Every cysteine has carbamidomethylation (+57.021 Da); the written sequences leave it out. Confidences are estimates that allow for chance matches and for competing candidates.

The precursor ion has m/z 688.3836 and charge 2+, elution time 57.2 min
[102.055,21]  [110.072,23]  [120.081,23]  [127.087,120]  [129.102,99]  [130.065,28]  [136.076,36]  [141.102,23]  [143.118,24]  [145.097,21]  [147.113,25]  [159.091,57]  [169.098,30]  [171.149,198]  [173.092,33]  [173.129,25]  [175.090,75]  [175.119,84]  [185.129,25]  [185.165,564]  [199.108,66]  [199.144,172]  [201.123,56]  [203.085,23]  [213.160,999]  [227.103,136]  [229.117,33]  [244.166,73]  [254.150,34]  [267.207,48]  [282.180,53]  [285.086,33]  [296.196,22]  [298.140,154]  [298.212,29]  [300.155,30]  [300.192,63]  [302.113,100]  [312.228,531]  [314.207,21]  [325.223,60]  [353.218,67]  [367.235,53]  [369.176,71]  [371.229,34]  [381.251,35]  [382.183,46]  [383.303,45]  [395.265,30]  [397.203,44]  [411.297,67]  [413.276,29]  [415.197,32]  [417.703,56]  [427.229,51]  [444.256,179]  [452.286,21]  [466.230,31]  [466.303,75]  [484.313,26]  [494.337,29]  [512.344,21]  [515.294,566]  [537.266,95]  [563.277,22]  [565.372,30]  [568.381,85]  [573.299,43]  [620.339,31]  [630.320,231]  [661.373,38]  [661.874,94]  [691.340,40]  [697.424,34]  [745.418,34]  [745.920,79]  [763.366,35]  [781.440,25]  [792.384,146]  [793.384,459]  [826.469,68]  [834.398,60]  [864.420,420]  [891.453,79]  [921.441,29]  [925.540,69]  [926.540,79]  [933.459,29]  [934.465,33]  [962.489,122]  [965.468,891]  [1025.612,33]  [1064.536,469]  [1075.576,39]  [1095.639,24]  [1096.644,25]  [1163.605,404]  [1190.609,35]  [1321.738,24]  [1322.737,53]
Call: IVVVTAYDAPTAR (99%)
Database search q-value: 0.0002
Neutral mass: 1374.753 Da
Fragment matches: 136.08 imm. Y | 141.10 internal-AP-CO | 145.10 internal-TA-CO | 169.10 internal-AP | 171.15 internal-VV-CO | 173.09 internal-TA | 173.13 internal-VT-CO | 175.12 y_1+ | 185.17 a_2+ | 199.11 internal-PT | 199.14 internal-VV | 201.12 internal-VT | 213.16 b_2+ | 282.18 internal-VVT-H2O | 298.21 internal-VVV | 300.19 internal-VVT | 312.23 b_3+ | 371.23 internal-VVTA | 383.30 a_4+ | 411.30 b_4+ | 427.23 y_4-NH3+ | 444.26 y_4+ | 494.34 b_5-H2O+ | 512.34 b_5+ | 515.29 y_5+ | 565.37 b_6-H2O+ | 573.30 y_11-H2O++ | 630.32 y_6+ | 793.38 y_7+ | 864.42 y_8+ | 965.47 y_9+ | 1064.54 y_10+ | 1163.61 y_11+
Probable co-eluting peptide: WDIAVTQSETAR [z=2] - 302.11 b_2+ | 415.20 b_3+ | 563.28 y_5+ | 691.34 y_6+ | 792.38 y_7+ | 891.45 y_8+ | 962.49 y_9+ | 1075.58 y_10+ | 1190.61 y_11+

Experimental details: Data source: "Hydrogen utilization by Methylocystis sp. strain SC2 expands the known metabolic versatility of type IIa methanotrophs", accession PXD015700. The sample is from Methylocystis hydrogenophila. The study tests whether the type IIa methanotroph Methylocystis sp. strain SC2 can use hydrogen together with methane to raise biomass and protein yield. Cultures were grown at different CH4/O2 ratios with or without added H2, and their proteomes were compared by label-free proteomics. Experimental condition: strain: SC2; material: cells. Digestion protease: trypsin. Instrument | Q Exactive.